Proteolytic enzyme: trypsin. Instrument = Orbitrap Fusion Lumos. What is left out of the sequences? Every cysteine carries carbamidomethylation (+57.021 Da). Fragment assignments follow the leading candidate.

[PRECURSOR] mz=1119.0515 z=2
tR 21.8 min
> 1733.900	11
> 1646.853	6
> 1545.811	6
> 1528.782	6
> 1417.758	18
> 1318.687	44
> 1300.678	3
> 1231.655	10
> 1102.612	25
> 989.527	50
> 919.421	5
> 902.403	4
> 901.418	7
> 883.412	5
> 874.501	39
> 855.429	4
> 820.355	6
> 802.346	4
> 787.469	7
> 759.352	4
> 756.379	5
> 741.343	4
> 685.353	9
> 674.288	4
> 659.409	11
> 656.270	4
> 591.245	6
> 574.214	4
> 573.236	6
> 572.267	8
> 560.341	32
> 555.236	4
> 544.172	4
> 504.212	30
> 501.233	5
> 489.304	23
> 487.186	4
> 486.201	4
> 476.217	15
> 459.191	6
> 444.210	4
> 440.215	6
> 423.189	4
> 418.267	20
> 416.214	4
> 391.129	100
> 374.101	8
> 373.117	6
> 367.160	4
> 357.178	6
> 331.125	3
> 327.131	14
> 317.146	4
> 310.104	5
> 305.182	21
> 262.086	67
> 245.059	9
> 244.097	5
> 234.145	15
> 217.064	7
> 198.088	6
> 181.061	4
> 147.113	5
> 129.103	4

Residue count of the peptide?
Peptide length = 21 residues.

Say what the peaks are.
m/z 147.113: y_1 +K
m/z 234.145: y_2 +S
m/z 305.182: y_3 +A
m/z 418.267: y_4 +L
m/z 489.304: y_5 +A
m/z 560.341: y_6 +A
m/z 659.409: y_7 +V
m/z 787.469: y_8 +Q
m/z 874.501: y_9 +S
m/z 989.527: y_10 +N(+0.98)
m/z 1102.612: y_11 +L
m/z 1231.655: y_12 +E
m/z 1318.687: y_13 +S
m/z 1417.758: y_14 +V
m/z 1545.811: y_15 +Q
m/z 1646.853: y_16 +T
m/z 1733.900: y_17 +S
m/z 262.086: b_2 +M(+15.99)N
m/z 391.129: b_3 +E
m/z 504.212: b_4 +I
m/z 591.245: b_5 +S
m/z 820.355: b_7 +TQ
m/z 919.421: b_8 +V
m/z 129.103: y_1-H2O
m/z 1300.678: y_13-H2O
m/z 1528.782: y_15-NH3
m/z 198.088: b_2-CH4SO
m/z 245.059: b_2-NH3
m/z 327.131: b_3-CH4SO
m/z 373.117: b_3-H2O
m/z 374.101: b_3-NH3
m/z 440.215: b_4-CH4SO
m/z 486.201: b_4-H2O
m/z 487.186: b_4-NH3
m/z 573.236: b_5-H2O
m/z 574.214: b_5-NH3
m/z 674.288: b_6-H2O
m/z 802.346: b_7-H2O
m/z 901.418: b_8-H2O
m/z 476.217: a_4
m/z 317.146: internal STQ
m/z 331.125: internal N(+0.98)SQ
m/z 357.178: internal NEI
m/z 416.214: internal STQV
m/z 444.210: internal NEIS

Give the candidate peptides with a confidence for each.
M(+15.99)NEISTQVSELN(+0.98)SQVAALASK - 99%

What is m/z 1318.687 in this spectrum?
The peak at m/z 1318.687 comes from y_13, that is, the last 13 residues (SELNSQVAALASK), charge 1+.

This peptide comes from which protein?
Major outer membrane lipoprotein Lpp (lpp, Q9KNA6), residues 68 to 88.

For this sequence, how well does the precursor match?
The theoretical m/z is 1119.0519, which gives an error of -0.4 ppm.